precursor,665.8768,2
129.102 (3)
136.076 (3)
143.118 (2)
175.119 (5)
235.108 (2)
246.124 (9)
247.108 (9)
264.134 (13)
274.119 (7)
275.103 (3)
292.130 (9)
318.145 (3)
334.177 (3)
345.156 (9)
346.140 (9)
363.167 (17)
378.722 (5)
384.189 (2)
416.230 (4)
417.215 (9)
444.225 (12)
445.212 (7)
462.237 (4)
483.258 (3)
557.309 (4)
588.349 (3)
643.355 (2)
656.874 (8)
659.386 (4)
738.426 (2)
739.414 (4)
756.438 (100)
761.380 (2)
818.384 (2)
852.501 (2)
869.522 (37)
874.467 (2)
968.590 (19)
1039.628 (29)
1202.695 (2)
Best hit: QYAVLPASQVVR
Est. probability: 99%
Mass error: -1.1 ppm
Matched intensity: 87%
Backbone bonds with an ion: 8 of 11
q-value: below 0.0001
From protein: Conserved protein (Rv2683, I6X540)
Residues: 61-72
Species: Mycobacterium tuberculosis
Residues the ladder does not order: S8-V11
Peaks accounted for: 136.076 (immonium Y), 175.119 (y1+), 235.108 (YA internal), 264.134 (a2+), 274.119 (b2-H2O+), 275.103 (b2-NH3+), 292.130 (b2+), 334.177 (YAV internal), 345.156 (b3-H2O+), 346.140 (b3-NH3+), 363.167 (b3+), 378.722 (y7++), 384.189 (PASQ internal), 444.225 (b4-H2O+), 445.212 (b4-NH3+), 462.237 (b4+), 483.258 (PASQV internal), 557.309 (b5-H2O+), 588.349 (y5+), 656.874 (prec-H2O++), 659.386 (y6+), 738.426 (y7-H2O+), 739.414 (y7-NH3+), 756.438 (y7+), 852.501 (y8-NH3+), 869.522 (y8+), 968.590 (y9+), 1039.628 (y10+), 1202.695 (y11+)

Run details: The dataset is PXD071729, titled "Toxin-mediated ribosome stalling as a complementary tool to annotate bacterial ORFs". The sample derives from Mycobacterium tuberculosis H37Rv. Cleaved with trypsin. MS/MS acquired on Orbitrap Eclipse.